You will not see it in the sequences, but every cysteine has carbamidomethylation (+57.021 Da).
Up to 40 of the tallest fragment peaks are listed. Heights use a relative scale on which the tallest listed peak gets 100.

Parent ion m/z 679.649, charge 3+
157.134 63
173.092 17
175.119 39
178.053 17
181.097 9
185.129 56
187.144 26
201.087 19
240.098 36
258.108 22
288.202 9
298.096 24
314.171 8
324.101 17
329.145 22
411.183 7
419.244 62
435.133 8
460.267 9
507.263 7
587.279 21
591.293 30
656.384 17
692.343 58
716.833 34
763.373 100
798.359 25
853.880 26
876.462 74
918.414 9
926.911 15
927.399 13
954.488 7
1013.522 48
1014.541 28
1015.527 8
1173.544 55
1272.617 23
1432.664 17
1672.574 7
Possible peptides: {"LAEQYCVCHLATGDMLR": 0.99}
Modifications: only the fixed ones
Calculated monoisotopic mass: 2035.9278 Da
Intensity explained: 86%
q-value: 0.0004
Marked peaks: 157.134 is a2 | 173.092 is internal AT | 175.119 is y1 | 185.129 is b2 | 201.087 is internal AE | 240.098 is internal EQ-H2O | 258.108 is internal EQ | 288.202 is y2 | 298.096 is internal CH | 314.171 is b3 | 324.101 is internal YC | 329.145 is internal AEQ | 411.183 is internal CHL | 419.244 is y3 | 507.263 is y9 2+ | 587.279 is y10 2+ | 591.293 is y5 | 692.343 is y6 | 716.833 is y12 2+ | 763.373 is y7 | 798.359 is y13 2+ | 853.880 is y14-NH3 2+ | 876.462 is y8 | 926.911 is y15 2+ | 1013.522 is y9 | 1173.544 is y10 | 1272.617 is y11 | 1432.664 is y12

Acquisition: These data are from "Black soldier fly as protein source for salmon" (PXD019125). Origin (species): Salmo salar. Sample conditions: material: skin mucus; time: 7 weeks of feeding. Digestion protease: trypsin. Note that the data were acquired on Q Exactive with HCD fragmentation.